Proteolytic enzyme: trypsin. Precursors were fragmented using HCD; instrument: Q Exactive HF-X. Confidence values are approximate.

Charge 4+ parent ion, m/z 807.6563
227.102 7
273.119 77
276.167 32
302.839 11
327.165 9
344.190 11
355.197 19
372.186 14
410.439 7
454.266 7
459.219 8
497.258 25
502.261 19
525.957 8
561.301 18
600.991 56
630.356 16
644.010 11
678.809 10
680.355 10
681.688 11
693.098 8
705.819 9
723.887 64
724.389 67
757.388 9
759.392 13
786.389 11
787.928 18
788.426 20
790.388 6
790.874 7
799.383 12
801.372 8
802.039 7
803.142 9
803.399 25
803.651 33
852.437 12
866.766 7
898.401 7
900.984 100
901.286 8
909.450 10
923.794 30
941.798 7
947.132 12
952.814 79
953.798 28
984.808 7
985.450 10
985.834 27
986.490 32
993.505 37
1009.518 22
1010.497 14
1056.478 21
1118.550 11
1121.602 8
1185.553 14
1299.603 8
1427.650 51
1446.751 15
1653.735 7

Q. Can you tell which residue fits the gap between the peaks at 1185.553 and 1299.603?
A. For a gap of 114.050, the match is asparagine (N), with residue mass 114.043.

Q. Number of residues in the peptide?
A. 29 residues.

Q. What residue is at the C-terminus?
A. That is arginine (R).

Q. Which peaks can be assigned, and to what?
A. {"y2+ +TR": 276.167, "y4+ +PE": 502.261, "y5+ +K": 630.356, "y6+ +E": 759.392, "y8+ +PH": 993.505, "y8++": 497.258, "y9+ +K": 1121.602, "y9++": 561.301, "y12+ +PVE": 1446.751, "y12++": 723.887, "y13++ +K": 787.928, "y15++ +PE": 900.984, "y15+++": 600.991, "y18+++ +NGA": 681.688, "y24+++": 923.794, "y25+++ +S": 952.814, "y26+++ +V": 985.834, "y27+++ +A": 1009.518, "y27++++": 757.388, "b3+ +SNA": 273.119, "b4+ +V": 372.186, "b5+ +S": 459.219, "b11+": 1185.553, "b12+ +N": 1299.603, "b13++ +G": 678.809, "b14+ +A": 1427.650, "b16+ +PE": 1653.735, "b24+++": 866.766, "b25+++ +K": 909.450, "b26+++ +P": 941.798, "b27+++ +E": 984.808, "b14-NH3++": 705.819, "a4+": 344.190, "p-H2O++++": 803.142, "p-NH3++++": 803.399, "int PE": 227.102, "int PEK": 355.197, "int EKPV": 454.266, "int PEKPVE": 680.355, "y12++ isotope": 724.389, "y13++ isotope": 788.426, "p-NH3++++ isotope": 803.651}

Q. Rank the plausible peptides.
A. SNAVSPTRNEENGAPEKPVEKPHEKPETR
Certainty: 99%